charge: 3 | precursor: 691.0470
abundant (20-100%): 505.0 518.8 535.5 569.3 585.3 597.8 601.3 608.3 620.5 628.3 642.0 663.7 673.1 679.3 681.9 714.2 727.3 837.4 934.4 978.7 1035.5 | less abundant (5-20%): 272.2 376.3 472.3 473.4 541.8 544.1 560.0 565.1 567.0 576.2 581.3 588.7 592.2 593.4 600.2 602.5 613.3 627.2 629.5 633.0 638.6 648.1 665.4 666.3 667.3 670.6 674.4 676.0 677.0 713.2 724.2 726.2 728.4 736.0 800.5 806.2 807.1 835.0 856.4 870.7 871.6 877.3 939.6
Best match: [+229.1629]-LDGLVET[-18.0106]PTGYIESLPR
Probability correct: 0.85
Elemental formula: C91[13C]4H152N21[15N]O29; Calculated mass: 2070.1200 Da; Mass error: -0.4 ppm; Backbone bonds with an ion: 10 of 16; Taxon: Homo sapiens; Observed mass: 2070.119 Da; Order taken from the database: L1-L4, T7-P8, S14-L15, P16-R17
Fragment assignments:
272.2  y2
472.3  y4
569.3  b9 2+
597.8  b10 2+
601.3  y5
602.5  y5 13C
608.3  y11 2+
628.3  b4
629.5  b4 13C
663.7  y12-H2O 2+
673.1  y12 2+
679.3  b11 2+
714.2  y6
727.3  b5
728.4  b5 13C
736.0  b12 2+
800.5  b13 2+
835.0  b14-H2O 2+
856.4  b6
877.3  y7
934.4  y8
1035.5  y9

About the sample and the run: Taxon: Homo sapiens. Recorded for this sample: strain: HEK293T; material: cells; extract: phosphopeptide enrichment (Fe-NTA); fraction: 5. The protease here was trypsin. The mass spectrometer used was Orbitrap Fusion Lumos, with CID as the fragmentation method. Fragment tolerance: 0.5 m/z.